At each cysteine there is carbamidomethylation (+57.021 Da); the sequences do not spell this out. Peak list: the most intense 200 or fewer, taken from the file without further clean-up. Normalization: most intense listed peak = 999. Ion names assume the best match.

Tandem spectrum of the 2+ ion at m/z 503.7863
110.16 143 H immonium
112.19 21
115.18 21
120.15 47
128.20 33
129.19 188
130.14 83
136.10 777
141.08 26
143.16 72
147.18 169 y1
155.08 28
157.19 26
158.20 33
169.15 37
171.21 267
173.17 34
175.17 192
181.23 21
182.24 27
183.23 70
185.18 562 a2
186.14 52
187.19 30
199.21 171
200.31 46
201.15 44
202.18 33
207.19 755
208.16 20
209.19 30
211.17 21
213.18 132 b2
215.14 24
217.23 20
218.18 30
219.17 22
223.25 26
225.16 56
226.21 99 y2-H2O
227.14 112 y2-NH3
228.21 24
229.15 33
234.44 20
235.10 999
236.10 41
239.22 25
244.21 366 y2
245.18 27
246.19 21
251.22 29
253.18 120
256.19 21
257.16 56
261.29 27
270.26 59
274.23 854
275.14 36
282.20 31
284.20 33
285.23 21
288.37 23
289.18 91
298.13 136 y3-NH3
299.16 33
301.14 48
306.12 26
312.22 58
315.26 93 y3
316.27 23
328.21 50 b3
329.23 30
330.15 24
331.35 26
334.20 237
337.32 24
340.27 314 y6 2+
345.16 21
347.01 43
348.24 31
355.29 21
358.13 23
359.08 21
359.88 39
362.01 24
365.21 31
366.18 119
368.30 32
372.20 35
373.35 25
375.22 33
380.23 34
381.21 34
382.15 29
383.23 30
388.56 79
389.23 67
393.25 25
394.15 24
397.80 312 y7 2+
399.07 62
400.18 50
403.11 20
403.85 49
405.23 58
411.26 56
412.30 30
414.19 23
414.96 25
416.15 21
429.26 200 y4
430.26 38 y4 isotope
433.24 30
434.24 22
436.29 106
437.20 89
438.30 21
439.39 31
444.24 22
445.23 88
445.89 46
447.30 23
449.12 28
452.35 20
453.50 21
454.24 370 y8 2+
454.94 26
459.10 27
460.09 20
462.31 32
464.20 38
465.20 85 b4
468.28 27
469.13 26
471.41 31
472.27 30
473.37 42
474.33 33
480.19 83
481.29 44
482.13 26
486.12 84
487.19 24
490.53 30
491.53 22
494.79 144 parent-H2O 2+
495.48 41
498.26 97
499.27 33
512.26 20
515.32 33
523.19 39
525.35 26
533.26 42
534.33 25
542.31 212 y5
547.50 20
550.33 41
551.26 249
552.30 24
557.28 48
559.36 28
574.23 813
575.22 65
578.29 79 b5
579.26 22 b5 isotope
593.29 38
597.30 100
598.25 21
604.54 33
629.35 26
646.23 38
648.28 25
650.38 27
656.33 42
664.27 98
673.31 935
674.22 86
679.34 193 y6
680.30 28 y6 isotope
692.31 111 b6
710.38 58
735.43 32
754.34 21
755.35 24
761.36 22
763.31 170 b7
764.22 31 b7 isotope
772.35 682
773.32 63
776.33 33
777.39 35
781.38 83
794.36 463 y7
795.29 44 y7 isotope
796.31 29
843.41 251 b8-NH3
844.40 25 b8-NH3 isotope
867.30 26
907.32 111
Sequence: VLDHINAPK - 0.99
Mods: none; Calculated monoisotopic mass: 1005.5607 Da; Precursor mass error: -2.7 ppm; Bonds covered: 8 of 8; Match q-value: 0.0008; Protein's organism: Salmonella phage; Stretches of unproven order: none

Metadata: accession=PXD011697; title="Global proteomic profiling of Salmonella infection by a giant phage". The sample was sourced from Salmonella phage SPN3US. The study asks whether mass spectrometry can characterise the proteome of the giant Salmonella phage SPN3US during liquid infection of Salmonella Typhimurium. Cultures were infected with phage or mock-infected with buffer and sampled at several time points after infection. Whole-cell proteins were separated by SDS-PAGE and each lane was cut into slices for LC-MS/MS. The sample: material: cells; medium: M9CA medium with glucose. The protein sample was treated with trypsin for digestion. The data come from Orbitrap Fusion Lumos. The fragment scans are low resolution (about ±0.5 m/z).